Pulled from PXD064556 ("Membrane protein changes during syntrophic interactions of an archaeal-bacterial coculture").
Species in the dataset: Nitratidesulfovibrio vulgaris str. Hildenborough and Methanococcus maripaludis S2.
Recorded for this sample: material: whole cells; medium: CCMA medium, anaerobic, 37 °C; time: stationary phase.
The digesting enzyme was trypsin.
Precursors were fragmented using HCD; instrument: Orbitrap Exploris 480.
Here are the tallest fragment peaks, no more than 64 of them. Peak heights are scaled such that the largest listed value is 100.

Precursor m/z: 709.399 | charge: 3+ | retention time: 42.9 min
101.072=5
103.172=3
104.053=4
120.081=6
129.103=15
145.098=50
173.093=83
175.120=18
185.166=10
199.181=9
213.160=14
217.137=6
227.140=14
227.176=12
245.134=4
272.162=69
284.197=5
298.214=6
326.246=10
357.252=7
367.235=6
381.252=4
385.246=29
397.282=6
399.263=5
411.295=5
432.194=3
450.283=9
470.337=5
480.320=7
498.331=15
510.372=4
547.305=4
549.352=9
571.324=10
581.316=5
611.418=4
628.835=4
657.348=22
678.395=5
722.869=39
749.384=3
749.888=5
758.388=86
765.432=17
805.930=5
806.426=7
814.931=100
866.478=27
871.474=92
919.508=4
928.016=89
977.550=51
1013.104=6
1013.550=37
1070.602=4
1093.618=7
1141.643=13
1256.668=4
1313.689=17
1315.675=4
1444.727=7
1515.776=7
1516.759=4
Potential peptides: {"TAVLLLAMGDKFTSEVFKR": "confident"}
Molecular formula: C97H160N24O27S; Calculated mass: 2125.1605 Da; Intensity explained: 92%; Bonds covered: 16 of 18; Protein match: Flagellar motor switch protein FliG (fliG, Q72FA2); Protein positions: 16-34; Taxon: Nitratidesulfovibrio vulgaris; Observed mass: 2125.175 Da; Order taken from the database: T1-A2, F17-K18
What each peak is: 814.931 y14^2; 871.474 y15^2; 928.016 y16^2; 758.388 y13^2; 173.093 b2; 272.162 b3; 977.550 y17^2; 145.098 a2; 722.869 y12^2; 1013.550 y8; 385.246 b4; 866.478 y7; 657.348 y11^2; 175.120 y1; 765.432 y6; 1313.689 y11; 498.331 b5; 213.160 int(VL); 1141.643 y9; 227.176 int(LL); 185.166 int(VL-CO); 571.324 y9^2; 326.246 int(VLL); 549.352 y4; 450.283 y3; 199.181 int(LL-CO); 1444.727 y12; 480.320 b5-H2O; 1515.776 y13; 357.252 a4; 806.426 y14-H2O^2 iso1; 120.081 immonium F; 397.282 int(AVLL); 298.214 int(LLA); 367.235 b4-H2O; 470.337 a5; 805.930 y14-H2O^2; 284.197 int(AVL); 749.888 y13-H2O^2 iso1; 678.395 y5; 611.418 b6; 919.508 y16-NH3^2; 1256.668 y10; 104.053 immonium M; 628.835 y10^2; 432.194 int(MGDK); 749.384 y13-H2O^2